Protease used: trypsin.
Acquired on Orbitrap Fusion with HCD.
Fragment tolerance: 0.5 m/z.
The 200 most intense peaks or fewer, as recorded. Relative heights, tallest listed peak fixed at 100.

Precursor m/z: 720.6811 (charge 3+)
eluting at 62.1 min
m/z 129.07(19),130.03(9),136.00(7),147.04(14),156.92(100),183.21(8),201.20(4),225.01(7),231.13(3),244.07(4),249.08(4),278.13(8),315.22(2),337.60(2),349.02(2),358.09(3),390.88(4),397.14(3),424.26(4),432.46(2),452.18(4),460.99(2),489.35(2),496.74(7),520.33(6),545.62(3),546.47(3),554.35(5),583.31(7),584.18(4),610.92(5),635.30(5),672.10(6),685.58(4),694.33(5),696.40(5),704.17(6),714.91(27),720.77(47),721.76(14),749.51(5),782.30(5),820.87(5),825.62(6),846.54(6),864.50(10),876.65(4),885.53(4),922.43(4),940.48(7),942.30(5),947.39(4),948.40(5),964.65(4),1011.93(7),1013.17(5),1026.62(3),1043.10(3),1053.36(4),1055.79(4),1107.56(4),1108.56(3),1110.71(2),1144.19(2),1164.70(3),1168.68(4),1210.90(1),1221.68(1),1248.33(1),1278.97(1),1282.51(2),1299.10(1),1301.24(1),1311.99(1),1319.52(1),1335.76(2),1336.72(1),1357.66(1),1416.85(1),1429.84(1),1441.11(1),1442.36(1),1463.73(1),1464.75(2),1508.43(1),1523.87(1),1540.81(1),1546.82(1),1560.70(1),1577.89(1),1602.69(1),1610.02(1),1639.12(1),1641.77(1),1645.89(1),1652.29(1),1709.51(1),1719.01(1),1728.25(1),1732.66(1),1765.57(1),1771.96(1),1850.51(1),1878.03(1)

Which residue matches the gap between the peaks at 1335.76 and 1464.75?
The step is 128.99; glutamate (E) has residue mass 129.04 and matches it.

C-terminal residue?
K, that is, lysine.

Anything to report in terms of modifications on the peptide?
No.

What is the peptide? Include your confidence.
HSNLMLEDLDKTQDELMK (99%)

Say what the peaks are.
y_1 147.04, y_2 278.13, y_4 520.33, y_5 635.30, y_7 864.50, y_9 1107.56, y_9++ 554.35, y_10++ 610.92, y_11 1335.76, y_12 1464.75, b_2 225.01, b_4 452.18, b_5 583.31, b_6 696.40, b_7 825.62, b_8 940.48, b_9 1053.36, b_10 1168.68, b_14++ 820.87, b_15++ 885.53, b_16++ 942.30, y_1-H2O 129.07, b_8-H2O 922.43, p-H2O+++ 714.91, y_9 iso1 1108.56, y_11 iso1 1336.72

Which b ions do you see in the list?
b2, b4, b5, b6, b7, b8, b9, b10, b14, b15 and b16.

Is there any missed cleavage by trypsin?
The missed-cleavage count is 1, with no cut after K11.